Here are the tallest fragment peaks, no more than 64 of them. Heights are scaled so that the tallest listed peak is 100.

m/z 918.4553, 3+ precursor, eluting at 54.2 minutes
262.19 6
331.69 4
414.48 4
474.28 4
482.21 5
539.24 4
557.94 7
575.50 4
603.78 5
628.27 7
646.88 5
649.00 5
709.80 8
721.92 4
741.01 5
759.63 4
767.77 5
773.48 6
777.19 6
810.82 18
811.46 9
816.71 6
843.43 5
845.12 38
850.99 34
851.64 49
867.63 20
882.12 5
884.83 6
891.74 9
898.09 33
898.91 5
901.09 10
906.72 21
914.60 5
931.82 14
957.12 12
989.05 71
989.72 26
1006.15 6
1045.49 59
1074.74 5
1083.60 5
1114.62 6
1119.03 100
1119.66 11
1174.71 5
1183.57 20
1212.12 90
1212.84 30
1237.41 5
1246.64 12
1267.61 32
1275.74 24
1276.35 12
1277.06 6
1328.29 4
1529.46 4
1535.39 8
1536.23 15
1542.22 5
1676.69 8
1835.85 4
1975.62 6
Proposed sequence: TTQGEFIDQISDVIEM[Oxidation]IKTNPDSR
Estimated probability: 99%
Next best: none found
Mass error: +7.8 ppm | Explained intensity: 56% | Protein match: Thymidylate synthase (thyA, A0A2T5IKT4) | Species: Trichococcus patagoniensis | Precursor neutral mass: 2752.344 Da
Peak identities: y(2) 262.19 | y(4) 474.28 | y(9)^2 539.24 | y(10)^2 603.78 | y(12)^2 709.80 | y(13)^2 767.77 | b(7) 777.19 | y(14)^2 810.82 | y(22)^3 850.99 | y(15)^2 867.63 | y(23)^3 884.83 | y(16)^2 931.82 | y(17)^2 989.05 | y(18)^2 1045.49 | b(19)-H2O^2 1074.74 | b(19)^2 1083.60 | y(19)^2 1119.03 | y(20)-H2O^2 1174.71 | y(20)^2 1183.57 | y(21)^2 1212.12 | b(22)^2 1246.64 | y(22)-NH3^2 or y(22)-H2O^2 1267.61 | y(22)^2 1276.35 | b(15) 1676.69

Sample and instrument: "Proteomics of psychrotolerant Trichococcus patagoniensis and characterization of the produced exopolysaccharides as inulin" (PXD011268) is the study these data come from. The biological material was derived from Trichococcus patagoniensis. Sample conditions: strain: DSM 18806T; material: cells; treatment: growth at 30 °C; extract: French press lysate, in-gel tryptic digest; fraction: gel slice c. The peptides result from digestion with trypsin. These are CID spectra acquired on LTQ Orbitrap. Fragments were measured at unit resolution, so match them within 0.5 m/z.